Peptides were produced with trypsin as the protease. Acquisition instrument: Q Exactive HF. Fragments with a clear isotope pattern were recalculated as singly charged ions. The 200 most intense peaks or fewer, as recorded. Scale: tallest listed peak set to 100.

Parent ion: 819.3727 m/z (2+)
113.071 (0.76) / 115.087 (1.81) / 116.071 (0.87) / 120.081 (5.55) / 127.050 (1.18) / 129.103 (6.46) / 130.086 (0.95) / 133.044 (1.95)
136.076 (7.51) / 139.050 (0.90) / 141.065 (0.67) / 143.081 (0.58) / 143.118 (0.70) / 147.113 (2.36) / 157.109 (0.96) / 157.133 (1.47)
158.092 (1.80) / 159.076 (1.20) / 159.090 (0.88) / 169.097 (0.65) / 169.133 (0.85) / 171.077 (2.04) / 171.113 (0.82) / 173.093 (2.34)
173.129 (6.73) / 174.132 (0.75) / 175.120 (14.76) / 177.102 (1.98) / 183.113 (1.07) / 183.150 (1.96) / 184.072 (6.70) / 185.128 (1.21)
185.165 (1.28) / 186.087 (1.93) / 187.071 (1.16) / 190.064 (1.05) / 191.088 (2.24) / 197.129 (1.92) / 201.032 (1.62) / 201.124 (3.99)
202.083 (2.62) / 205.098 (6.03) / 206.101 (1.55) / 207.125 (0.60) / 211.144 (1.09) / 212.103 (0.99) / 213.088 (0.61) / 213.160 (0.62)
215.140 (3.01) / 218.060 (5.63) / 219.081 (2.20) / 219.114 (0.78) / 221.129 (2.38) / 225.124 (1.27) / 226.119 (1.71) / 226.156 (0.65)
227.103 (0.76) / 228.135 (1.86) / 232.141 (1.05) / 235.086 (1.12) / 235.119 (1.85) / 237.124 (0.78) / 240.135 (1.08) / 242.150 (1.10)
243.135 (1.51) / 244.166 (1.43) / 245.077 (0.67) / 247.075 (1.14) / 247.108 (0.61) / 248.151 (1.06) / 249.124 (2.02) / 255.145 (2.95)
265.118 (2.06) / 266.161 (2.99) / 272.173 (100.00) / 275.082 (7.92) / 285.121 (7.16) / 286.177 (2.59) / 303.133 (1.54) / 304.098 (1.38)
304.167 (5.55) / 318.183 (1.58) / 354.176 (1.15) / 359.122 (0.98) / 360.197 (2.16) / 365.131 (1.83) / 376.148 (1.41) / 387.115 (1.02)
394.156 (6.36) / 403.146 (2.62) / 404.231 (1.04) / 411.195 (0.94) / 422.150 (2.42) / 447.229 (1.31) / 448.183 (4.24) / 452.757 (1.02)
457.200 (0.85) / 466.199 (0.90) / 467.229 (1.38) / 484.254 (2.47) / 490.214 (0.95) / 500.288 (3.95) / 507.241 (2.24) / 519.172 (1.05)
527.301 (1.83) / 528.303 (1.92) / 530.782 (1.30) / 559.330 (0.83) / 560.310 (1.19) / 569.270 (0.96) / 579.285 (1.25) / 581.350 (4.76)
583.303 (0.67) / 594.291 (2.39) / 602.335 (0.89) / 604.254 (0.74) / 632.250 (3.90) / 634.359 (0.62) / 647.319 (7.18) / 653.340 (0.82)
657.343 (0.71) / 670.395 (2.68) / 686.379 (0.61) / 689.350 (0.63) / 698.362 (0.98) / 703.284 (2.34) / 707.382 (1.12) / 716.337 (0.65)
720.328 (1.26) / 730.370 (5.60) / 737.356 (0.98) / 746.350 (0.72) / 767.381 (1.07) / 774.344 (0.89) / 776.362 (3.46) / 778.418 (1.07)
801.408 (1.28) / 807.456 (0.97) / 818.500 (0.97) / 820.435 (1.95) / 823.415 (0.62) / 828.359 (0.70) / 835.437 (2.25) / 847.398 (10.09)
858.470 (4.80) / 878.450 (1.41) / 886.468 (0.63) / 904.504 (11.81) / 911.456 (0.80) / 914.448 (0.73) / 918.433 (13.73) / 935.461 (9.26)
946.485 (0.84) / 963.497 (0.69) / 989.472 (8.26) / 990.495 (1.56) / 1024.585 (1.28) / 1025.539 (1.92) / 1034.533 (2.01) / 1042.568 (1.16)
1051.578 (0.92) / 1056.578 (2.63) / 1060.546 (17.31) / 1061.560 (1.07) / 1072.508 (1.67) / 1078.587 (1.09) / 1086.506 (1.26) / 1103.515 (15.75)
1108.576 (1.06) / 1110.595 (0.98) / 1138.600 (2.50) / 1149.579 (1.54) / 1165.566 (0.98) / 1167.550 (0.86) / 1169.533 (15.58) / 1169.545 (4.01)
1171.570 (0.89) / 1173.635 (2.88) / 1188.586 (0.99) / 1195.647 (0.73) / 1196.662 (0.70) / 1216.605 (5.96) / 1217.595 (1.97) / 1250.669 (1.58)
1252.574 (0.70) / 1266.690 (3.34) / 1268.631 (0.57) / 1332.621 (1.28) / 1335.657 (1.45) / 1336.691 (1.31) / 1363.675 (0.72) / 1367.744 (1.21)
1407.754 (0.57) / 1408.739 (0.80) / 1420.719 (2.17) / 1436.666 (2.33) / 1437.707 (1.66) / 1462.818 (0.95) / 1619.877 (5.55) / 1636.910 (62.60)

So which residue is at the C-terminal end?
R = arginine.

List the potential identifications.
GC[Carbamidomethyl]GFLNAAAEYPDPR (99%)

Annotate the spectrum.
[(115.087, "AA-CO internal"), (120.081, "imm. F"), (133.044, "imm. C(cam)"), (136.076, "imm. Y"), (143.081, "AA internal"), (157.109, "y1-H2O"), (158.092, "y1-NH3"), (175.120, "y1"), (177.102, "GF-CO internal"), (186.087, "NA internal"), (190.064, "a2"), (205.098, "GF internal"), (206.101, "GF internal isotope"), (213.088, "PD internal"), (218.060, "b2"), (228.135, "LN internal"), (255.145, "y2-NH3"), (272.173, "y2"), (275.082, "b3"), (318.183, "GFL internal"), (365.131, "C[Carbamidomethyl]GF internal"), (394.156, "a4"), (422.150, "b4"), (467.229, "y4-NH3"), (484.254, "y4"), (632.250, "b6-NH3"), (647.319, "y5"), (703.284, "b7-NH3"), (776.362, "y6"), (847.398, "y7"), (918.433, "y8"), (989.472, "y9"), (1103.515, "y10"), (1216.605, "y11"), (1363.675, "y12")]

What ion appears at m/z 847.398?
m/z 847.398 is labelled y7, which refers to the last 7 residues (AEYPDPR), charge 1+.

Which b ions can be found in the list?
b2, b3 and b4.

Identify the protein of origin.
Transcriptional regulator, TetR family (SRIMR7_00600, A0ABY3YSD0), residues 104 to 118.

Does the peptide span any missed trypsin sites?
None present.